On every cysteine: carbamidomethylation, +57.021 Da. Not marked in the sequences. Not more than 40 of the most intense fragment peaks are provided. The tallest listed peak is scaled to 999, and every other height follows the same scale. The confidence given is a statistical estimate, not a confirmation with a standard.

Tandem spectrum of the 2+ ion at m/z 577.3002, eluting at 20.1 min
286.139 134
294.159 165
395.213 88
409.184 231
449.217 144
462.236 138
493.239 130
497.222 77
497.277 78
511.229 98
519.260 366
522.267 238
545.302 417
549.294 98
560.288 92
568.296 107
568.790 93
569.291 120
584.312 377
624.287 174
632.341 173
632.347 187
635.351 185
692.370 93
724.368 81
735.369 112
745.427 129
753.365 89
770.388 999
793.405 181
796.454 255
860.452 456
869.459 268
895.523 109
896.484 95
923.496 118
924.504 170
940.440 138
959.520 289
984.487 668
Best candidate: GHVDLLGPAM[Oxidation]K, 90%
PTMs: oxidation on M10
Bond coverage: 8 of 10
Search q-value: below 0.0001
Residues whose order the peaks leave open: G1-H2, M10-K11
Matched peaks: [(294.159, "b3"), (395.213, "b8^2"), (409.184, "b4"), (462.236, "y4"), (519.260, "y5"), (522.267, "b5"), (545.302, "prec-64^2"), (568.296, "prec-18^2"), (568.790, "prec-17^2"), (569.291, "prec-17^2 iso1"), (632.341, "y6"), (635.351, "b6"), (692.370, "b7"), (745.427, "y7"), (796.454, "y8-64"), (860.452, "b9"), (895.523, "y9-64"), (959.520, "y9")]

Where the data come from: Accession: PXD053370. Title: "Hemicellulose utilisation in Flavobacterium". The sample originates from Flavobacterium sp. F52. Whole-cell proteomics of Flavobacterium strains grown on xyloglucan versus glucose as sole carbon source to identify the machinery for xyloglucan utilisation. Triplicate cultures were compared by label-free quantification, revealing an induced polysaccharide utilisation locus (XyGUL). Experimental condition: material: whole cells; medium: minimal A medium with glucose. Protein cleavage by trypsin. Data acquired on Orbitrap Fusion.